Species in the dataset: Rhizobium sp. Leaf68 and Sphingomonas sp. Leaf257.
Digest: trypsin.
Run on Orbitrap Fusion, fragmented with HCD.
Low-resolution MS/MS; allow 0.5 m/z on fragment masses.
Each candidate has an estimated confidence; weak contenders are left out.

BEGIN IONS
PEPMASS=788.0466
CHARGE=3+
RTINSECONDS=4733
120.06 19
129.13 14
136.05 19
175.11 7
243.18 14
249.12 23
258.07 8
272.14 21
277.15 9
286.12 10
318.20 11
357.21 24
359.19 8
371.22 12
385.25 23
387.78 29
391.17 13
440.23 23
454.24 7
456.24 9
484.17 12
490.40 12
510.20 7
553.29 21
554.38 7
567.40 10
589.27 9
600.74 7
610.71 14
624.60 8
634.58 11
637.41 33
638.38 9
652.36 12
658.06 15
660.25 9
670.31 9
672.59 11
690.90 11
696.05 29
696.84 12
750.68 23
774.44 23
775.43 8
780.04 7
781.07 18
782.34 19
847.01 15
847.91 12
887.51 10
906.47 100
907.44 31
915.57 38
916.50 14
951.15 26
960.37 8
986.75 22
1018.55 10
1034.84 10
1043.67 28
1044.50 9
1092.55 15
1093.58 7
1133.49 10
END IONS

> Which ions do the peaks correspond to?
y1	175.11
y3	359.19
y4	490.40
y5	637.41
y6	774.44
y6++	387.78
y7	887.51
y8	1018.55
y8++	510.20
y9	1133.49
y9++	567.40
y12+++	484.17
y14++	847.01
y15++	915.57
y16++	951.15
y16+++	634.58
y17++	986.75
y18++	1043.67
y19+++	750.68
b2	277.15
b3	391.17
b6	670.31
y15-H2O++	906.47
a2	249.12
precursor-H2O+++	782.34
imm. F	120.06
imm. Y	136.05
y5 13C	638.38
y6 13C	775.43

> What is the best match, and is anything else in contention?
LYNAAHDQGMKDMLHFMIAR - 99%